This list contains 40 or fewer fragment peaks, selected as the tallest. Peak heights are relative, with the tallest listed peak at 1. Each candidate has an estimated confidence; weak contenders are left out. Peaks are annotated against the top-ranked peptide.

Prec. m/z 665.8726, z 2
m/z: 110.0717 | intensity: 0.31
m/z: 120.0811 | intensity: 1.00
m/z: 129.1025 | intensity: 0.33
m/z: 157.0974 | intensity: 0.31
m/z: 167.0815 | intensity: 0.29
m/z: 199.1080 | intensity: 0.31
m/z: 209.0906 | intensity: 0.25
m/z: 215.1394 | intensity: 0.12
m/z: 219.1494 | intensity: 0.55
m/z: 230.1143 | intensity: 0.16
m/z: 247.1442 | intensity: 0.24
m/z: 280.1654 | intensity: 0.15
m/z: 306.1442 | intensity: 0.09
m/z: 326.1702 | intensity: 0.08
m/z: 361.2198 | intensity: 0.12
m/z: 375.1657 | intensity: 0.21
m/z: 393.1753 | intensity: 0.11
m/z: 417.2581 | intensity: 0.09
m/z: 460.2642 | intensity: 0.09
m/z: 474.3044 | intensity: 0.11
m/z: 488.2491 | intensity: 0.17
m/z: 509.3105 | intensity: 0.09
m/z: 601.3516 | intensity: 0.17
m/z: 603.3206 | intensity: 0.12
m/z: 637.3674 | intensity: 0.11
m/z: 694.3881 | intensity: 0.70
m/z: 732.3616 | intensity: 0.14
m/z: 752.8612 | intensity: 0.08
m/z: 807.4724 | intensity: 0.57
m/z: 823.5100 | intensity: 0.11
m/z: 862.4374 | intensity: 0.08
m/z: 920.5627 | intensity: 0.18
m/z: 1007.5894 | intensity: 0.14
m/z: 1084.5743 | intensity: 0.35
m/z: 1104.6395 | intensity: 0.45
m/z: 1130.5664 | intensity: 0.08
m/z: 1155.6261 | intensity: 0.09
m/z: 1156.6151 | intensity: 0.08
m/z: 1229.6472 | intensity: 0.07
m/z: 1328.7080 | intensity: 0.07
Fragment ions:
a2 199.1080
b2-H2O 209.0906
b3-H2O 306.1442
y3 361.2198
b4-H2O 393.1753
y4 474.3044
y11++ 601.3516
b7 694.3881
y7 807.4724
y8 920.5627
y9 1007.5894
y10 1104.6395
b11 1156.6151
Assignment: EPPSLLGYLSVR (confident, 99%)
Modified residues: none
Formula: C61H99N15O18
Theoretical neutral mass: 1329.7293 Da
Mass error: +1.0 ppm
Backbone bonds with an ion: 9 of 11
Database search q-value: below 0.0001
Observed mass: 1329.731 Da
Apparently also in the isolation window: VFTTQELVQAFTHAPAALEADRGGK, 4+, precursor 665.10. Ions: b2 247.1442, y4 417.2581, y6 603.3206, y7 732.3616, y11 1084.5743

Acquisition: organism=Mus musculus. Recorded for this sample: material: nuclear extract; extract: GFP-trap immunoprecipitate. The proteins had been digested by trypsin. Fragmentation: HCD; instrument: Q Exactive HF-X.